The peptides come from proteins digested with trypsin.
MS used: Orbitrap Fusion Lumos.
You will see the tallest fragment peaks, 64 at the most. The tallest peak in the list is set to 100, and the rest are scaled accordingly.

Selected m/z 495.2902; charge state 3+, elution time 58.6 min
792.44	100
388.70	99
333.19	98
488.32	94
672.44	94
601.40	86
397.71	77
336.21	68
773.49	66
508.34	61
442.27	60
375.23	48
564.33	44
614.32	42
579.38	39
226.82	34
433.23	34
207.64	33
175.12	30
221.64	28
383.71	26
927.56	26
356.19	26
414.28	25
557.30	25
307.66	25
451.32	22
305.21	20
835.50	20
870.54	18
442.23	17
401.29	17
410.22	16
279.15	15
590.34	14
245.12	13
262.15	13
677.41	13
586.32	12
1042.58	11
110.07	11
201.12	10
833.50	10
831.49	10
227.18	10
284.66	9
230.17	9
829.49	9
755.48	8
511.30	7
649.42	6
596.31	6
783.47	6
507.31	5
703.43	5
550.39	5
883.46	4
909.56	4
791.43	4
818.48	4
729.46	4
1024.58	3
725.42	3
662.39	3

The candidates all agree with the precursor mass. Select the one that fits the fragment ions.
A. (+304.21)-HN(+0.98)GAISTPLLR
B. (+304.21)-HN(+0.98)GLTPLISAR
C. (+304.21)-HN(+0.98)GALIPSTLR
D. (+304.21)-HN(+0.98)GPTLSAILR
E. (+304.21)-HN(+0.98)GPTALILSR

E, (+304.21)-HN(+0.98)GPTALILSR.

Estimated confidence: 99%
Fragment assignments:
- 488.32: y4
- 672.44: y6
- 601.40: y5
- 397.71: b5-H2O^2+
- 773.49: y7
- 442.27: b1
- 375.23: y3
- 614.32: b3
- 433.23: b6-H2O^2+
- 175.12: y1
- 221.64: b1^2+
- 927.56: y9
- 356.19: b4^2+
- 414.28: a1
- 557.30: b2
- 307.66: b3^2+
- 305.21: tag ion
- 870.54: y8
- 442.23: b6^2+
- 279.15: b2^2+
- 245.12: y2-NH3
- 262.15: y2
- 586.32: a3
- 1042.58: y10
- 110.07: imm(H)
- 201.12: internal-LS
- 227.18: internal-LI
- 755.48: y7-H2O
- 596.31: b3-H2O
- 883.46: b6
- 909.56: y9-H2O
- 1024.58: y10-H2O